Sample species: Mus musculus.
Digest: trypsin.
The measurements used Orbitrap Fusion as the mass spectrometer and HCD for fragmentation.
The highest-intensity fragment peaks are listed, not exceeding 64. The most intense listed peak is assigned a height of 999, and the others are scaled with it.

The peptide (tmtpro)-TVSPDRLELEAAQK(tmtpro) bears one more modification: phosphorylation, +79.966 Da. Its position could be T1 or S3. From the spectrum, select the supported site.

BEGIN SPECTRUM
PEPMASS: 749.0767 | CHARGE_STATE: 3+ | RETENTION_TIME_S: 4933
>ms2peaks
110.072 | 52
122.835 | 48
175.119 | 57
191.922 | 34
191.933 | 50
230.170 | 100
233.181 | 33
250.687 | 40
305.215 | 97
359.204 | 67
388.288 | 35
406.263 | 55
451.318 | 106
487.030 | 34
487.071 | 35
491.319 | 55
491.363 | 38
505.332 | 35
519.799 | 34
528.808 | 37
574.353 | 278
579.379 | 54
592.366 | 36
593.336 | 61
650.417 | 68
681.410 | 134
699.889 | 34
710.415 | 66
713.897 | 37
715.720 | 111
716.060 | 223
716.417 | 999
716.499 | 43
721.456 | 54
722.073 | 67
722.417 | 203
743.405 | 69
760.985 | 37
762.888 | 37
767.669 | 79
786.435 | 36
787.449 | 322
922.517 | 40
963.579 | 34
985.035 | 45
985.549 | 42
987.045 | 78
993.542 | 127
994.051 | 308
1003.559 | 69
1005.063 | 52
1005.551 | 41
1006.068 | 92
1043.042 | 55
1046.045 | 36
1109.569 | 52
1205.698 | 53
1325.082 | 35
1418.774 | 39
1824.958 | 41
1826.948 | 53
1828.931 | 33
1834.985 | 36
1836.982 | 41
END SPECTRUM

The evidence from b1 at 406.263 and b2 at 505.332 fits S3 and not T1. The location is S3: (tmtpro)-TVS(ph)PDRLELEAAQK(tmtpro).

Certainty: 99%
Matched peaks:
305.22,intact tag
406.26,b1
451.32,y1
505.33,b2
574.35,b3-H3PO4
579.38,y2
650.42,y3
681.41,y9++
713.90,b10-H3PO4++
716.42,parent-H3PO4+++
721.46,y4
743.41,parent-NH3+++
762.89,b10++
786.44,b5-H3PO4
787.45,y11++
963.58,y6
1205.70,y8